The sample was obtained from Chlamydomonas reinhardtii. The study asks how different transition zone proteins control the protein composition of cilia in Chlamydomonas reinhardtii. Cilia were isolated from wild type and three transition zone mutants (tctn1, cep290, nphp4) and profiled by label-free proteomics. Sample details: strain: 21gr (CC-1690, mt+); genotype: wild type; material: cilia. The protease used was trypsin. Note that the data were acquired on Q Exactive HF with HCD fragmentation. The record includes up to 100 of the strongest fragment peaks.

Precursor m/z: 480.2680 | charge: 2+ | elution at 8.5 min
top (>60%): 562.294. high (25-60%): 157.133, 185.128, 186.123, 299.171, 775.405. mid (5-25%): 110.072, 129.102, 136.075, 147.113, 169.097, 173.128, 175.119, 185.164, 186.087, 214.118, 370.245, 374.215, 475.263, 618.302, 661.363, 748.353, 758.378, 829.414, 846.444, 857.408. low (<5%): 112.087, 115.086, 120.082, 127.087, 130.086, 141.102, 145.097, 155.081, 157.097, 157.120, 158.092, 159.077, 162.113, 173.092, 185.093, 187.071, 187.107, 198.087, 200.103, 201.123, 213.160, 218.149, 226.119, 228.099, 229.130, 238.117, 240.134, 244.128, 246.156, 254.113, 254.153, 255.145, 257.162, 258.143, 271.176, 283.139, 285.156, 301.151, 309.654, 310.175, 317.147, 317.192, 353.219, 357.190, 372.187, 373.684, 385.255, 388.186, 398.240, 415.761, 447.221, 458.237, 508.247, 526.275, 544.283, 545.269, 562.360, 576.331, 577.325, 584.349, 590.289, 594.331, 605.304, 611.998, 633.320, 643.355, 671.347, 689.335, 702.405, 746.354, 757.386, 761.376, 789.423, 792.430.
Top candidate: LANVSTGAAR (very high, 99%)
Modifications: none; Elemental formula: C39H70N14O14; Monoisotopic mass: 958.5196 Da; Explained intensity: 70%; Protein match: PF6 protein (CHLRE_10g434400v5, Q9ATK5); Protein positions: 2122-2131; Order taken from the database: none
Assignments:
mz,ion
175.119,y1
246.156,y2
317.192,y3
374.215,y4
475.263,y5
562.294,y6
661.363,y7
775.405,y8
846.444,y9
185.128,b2
299.171,b3
398.240,b4
158.092,y1-NH3
229.130,y2-NH3
357.190,y4-NH3
458.237,y5-NH3
544.283,y6-H2O
545.269,y6-NH3
643.355,y7-H2O
758.378,y8-NH3
829.414,y9-NH3
157.133,a2
271.176,a3
370.245,a4
159.077,int TG
169.097,int VS-H2O
186.087,int AN
186.123,int NV-CO
187.107,int VS
200.103,int GAA
214.118,int NV
283.139,int NVS-H2O
285.156,int ANV
301.151,int NVS
317.147,int STGA
372.187,int ANVS
112.087,Imm-R-NH3
Probable second peptide in the scan: SLGASVNDAK [z=2] - y1 147.113, b2 201.123, y2 218.149, b3 258.143, y4 447.221, y6 633.320, y8 761.376